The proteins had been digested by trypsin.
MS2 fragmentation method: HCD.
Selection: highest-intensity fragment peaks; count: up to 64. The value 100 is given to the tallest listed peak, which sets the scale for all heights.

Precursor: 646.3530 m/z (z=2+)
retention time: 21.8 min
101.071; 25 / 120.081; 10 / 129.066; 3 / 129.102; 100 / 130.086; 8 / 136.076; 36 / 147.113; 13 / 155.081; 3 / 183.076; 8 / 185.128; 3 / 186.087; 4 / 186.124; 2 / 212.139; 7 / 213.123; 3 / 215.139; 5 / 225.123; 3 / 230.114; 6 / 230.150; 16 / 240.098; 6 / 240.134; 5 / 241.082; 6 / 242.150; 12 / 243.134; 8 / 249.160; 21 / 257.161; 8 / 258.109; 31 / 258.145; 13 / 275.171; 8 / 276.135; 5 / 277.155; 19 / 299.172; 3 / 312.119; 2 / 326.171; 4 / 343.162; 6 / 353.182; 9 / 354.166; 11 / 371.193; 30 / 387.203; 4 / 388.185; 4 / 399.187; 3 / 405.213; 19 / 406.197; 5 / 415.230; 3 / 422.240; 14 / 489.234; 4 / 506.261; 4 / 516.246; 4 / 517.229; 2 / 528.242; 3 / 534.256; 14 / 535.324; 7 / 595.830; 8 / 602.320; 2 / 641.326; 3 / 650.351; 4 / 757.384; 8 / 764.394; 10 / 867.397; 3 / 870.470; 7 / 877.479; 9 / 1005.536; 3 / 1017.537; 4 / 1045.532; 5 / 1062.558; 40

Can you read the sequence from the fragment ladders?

Charge 2+ and m/z 646.3530 put the neutral mass of the precursor at 1290.691 Da.

The y series goes from the C-terminus, and its starting value is water plus a proton (19.018):
y1 147.113: +128.095 = K
y2 275.171: +128.058 = Q
y3 422.240: +147.069 = F
y4 535.324: +113.084 = L/I
y5 650.351: +115.027 = D
y6 764.394: +114.043 = N
y7 877.479: +113.085 = L/I
y8 1005.536: +128.057 = Q
y9 1062.558: +57.022 = G
Going from the last y ion to the whole peptide (MH+): 229.14 = a gap consistent with K + T

b series (read from the N-terminus; start 1.007, a proton):
b2 230.150: +229.143 = a gap consistent with K + T
b4 415.230: +185.080 = a gap consistent with A + N, or G + Q
b? 757.384: +342.154 = unidentified residues
b? 870.470: +113.086 = L/I
b? 1017.537: +147.067 = F
From the last b ion to the whole peptide (MH+, less water): 256.15 = a gap consistent with K + Q

These singly charged ions give only part of the sequence: <229.143>GQLNDLFQK. Read L as L or I.

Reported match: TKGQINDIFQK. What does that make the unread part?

TK weighs 229.143, for the gap of 229.143.
Calculated mass 1290.693 Da; observed 1290.691 Da.

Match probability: 0.99
Ions assigned:
mz,ion
129.102,y1-H2O
1062.558,y9
101.071,immonium Q
405.213,y3-NH3
230.150,b2
422.240,y3
147.113,y1
258.145,y2-NH3
120.081,immonium F
764.394,y6
877.479,y7
275.171,y2
595.830,y10^2+
257.161,y2-H2O
130.086,y1-NH3
757.384,b7
535.324,y4
870.470,b8
212.139,b2-H2O
343.162,int IND
1045.532,y9-NH3
1017.537,b9
650.351,y5
1005.536,y8
299.172,int GQI
415.230,b4
213.123,b2-NH3